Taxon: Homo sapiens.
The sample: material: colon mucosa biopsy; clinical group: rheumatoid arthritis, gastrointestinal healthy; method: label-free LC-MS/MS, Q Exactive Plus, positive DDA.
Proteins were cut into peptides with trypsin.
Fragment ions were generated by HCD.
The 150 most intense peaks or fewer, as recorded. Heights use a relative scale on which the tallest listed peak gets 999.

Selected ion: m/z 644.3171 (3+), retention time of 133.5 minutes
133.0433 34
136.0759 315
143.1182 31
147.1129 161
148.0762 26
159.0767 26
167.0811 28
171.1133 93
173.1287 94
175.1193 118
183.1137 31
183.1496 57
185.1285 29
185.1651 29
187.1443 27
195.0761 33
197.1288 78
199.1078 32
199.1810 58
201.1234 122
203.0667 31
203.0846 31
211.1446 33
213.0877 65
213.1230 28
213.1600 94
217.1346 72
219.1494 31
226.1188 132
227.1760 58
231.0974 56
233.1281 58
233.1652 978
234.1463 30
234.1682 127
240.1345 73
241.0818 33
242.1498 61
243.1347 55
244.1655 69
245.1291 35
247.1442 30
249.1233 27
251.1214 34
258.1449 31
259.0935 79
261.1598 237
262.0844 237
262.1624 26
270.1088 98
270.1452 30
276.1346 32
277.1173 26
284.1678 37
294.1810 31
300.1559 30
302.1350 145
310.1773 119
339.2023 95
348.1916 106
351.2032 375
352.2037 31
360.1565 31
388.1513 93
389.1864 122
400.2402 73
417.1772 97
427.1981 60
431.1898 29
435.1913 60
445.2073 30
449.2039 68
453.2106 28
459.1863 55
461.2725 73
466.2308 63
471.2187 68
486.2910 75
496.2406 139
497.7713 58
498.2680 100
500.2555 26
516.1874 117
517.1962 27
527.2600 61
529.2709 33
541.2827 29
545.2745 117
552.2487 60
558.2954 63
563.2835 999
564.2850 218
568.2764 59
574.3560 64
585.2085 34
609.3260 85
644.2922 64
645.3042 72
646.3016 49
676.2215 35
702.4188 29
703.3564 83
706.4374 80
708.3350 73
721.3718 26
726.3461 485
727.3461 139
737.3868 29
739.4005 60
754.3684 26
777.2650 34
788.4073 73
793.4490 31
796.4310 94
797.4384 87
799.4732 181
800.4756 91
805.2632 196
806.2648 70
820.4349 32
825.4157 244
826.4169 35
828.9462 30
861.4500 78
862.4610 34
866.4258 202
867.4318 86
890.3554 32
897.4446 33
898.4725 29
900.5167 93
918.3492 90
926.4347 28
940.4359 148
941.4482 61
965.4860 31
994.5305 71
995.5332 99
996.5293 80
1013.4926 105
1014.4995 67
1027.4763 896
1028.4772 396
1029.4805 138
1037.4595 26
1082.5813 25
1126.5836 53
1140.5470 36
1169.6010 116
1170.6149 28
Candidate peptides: {"(ac)-GDISTKFLSDVYPDGFK": "98%"}
PTMs: acetylation on the N-terminus; Calculated mass: 1929.9360 Da; Error: -3.4 ppm; Cleavages seen: 9 of 16; Source protein: Propionyl-CoA carboxylase alpha chain, mitochondrial (PCCA, P05165); Protein's organism: Homo sapiens; Observed mass: 1929.929 Da
Assignments: 136.0759: Imm-Y | 147.1129: y1 | 270.1088: int PDG | 294.1810: y2 | 300.1559: a3 | 302.1350: int SDV | 348.1916: int FLS | 351.2032: y3 | 352.2037: y3 iso1 | 417.1772: int PDGF | 449.2039: y4-NH3 | 466.2308: y4 | 545.2745: y5-H2O | 563.2835: y5 | 564.2850: y5 iso1 | 708.3350: y6-H2O | 726.3461: y6 | 727.3461: y6 iso1 | 825.4157: y7 | 826.4169: y7 iso1 | 940.4359: y8 | 1027.4763: y9 | 1028.4772: y9 iso1 | 1029.4805: y9 iso2